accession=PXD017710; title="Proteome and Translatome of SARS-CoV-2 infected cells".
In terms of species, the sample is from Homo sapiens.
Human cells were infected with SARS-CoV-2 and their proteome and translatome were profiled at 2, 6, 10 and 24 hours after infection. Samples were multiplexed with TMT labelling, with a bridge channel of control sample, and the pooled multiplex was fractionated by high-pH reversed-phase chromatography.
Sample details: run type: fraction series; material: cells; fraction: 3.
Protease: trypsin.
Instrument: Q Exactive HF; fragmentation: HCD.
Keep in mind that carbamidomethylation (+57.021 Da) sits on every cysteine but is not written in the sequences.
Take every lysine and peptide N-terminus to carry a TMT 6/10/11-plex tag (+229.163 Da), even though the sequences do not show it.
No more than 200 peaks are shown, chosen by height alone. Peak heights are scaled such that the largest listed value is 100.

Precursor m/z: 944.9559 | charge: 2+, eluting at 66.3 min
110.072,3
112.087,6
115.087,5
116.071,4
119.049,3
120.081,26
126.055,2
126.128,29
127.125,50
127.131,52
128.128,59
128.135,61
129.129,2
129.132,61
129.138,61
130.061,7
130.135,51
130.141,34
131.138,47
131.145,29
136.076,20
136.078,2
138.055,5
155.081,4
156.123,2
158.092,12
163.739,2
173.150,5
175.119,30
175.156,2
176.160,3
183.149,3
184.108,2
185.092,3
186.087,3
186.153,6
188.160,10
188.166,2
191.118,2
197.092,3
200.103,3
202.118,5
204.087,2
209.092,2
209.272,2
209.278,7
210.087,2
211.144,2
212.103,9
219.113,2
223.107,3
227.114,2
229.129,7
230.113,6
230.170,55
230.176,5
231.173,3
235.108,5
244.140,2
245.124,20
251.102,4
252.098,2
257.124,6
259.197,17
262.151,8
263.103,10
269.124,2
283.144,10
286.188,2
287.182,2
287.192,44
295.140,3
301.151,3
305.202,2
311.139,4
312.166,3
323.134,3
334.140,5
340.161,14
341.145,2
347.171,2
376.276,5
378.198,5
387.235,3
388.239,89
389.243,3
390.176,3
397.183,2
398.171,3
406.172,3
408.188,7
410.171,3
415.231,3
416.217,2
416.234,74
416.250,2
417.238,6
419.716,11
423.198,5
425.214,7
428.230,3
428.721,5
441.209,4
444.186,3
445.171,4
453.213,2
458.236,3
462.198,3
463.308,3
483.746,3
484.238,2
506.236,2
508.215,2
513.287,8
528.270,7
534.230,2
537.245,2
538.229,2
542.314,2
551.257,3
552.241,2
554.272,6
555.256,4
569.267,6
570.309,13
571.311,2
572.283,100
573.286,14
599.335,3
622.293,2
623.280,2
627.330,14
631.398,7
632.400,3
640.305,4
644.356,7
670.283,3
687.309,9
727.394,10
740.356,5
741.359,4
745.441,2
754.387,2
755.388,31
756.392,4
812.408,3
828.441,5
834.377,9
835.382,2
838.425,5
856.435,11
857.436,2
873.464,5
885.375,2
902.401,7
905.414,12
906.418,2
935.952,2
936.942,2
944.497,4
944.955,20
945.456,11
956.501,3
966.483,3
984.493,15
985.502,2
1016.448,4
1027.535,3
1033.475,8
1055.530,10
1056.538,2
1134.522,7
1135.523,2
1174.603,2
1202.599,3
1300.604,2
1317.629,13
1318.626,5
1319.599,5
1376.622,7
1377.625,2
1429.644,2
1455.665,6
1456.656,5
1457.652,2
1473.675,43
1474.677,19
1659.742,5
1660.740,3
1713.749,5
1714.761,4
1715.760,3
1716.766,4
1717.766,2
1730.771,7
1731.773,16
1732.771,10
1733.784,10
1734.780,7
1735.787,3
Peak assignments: y1 175.12 | y2 262.15 | y3 425.21 | y4 572.28 | y5 687.31 | y6 834.38 | y7 905.41 | y7++ 453.21 | y8 1033.48 | y9 1134.52 | y11 1319.60 | y12 1376.62 | y13 1473.68 | b1 287.19 | b2 416.23 | b3 513.29 | b4 570.31 | b5 627.33 | b6 755.39 | b7 856.44 | b8 984.49 | b9 1055.53 | b10 1202.60 | b11 1317.63 | y1-NH3 158.09 | y2-H2O 244.14 | y2-NH3 245.12 | y3-NH3 408.19 | y4-H2O 554.27 | y4-NH3 555.26 | y5-NH3 670.28 | y8-NH3 1016.45 | y10-NH3++ 623.28 | y13-H2O 1455.67 | b7-H2O 838.43 | b8-H2O 966.48 | b11-NH3 1300.60 | a1 259.20 | a2 388.24 | a4 542.31 | a5 599.34 | a6 727.39 | a7 828.44 | a8 956.50 | a9 1027.54 | a10 1174.60 | p-H2O++ 935.95 | p++ 944.96 | int(PG) 155.08 | int(GQ) 186.09 | int(AF-CO) 191.12 | int(QA) 200.10 | int(QT-CO) 202.12 | int(PGG) 212.10 | int(AF) 219.11 | int(YS-CO) 223.11 | int(QT) 230.11 | int(FD-CO) 235.11 | int(YS) 251.10 | int(FD) 263.10 | int(FY-CO) 283.14 | int(TQA) 301.15 | int(FY) 311.14 | int(AFD) 334.14 | int(PGGQ) 340.16 | int(EPGG) 341.15 | int(QAF) 347.17 | int(FYS) 398.17 | int(FDF) 410.17 | int(PGGQT) 441.21 | int(QAFD) 462.20 | int(PGGQTQ) 569.27 | R-NH3 immonium 112.09 | F immonium 120.08 | Y immonium 136.08 | tag ion 230.17 | tag reporter 126.13 | tag reporter 127.13 | tag reporter 127.13 | tag reporter 128.13 | tag reporter 128.14 | tag reporter 129.13 | tag reporter 129.13 | tag reporter 129.14 | tag reporter 130.14 | tag reporter 130.14 | tag reporter 131.14 | tag reporter 131.15 | tag ion iso1 231.17 | a2 iso1 389.24 | b2 iso1 417.24 | b4 iso1 571.31 | y4 iso1 573.29 | b6 iso1 756.39 | y6 iso1 835.38 | b7 iso1 857.44 | y7 iso1 906.42 | p++ iso1 945.46 | b8 iso1 985.50 | b9 iso1 1056.54 | y9 iso1 1135.52 | b11 iso1 1318.63 | y12 iso1 1377.63 | y13 iso1 1474.68
Ranked matches:
- GEPGGQTQAFDFYSR, 99%
Calculated mass: 1887.8954 Da
Intensity explained: 81%
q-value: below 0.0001
Protein's organism: Homo sapiens
Residues the ladder does not order: none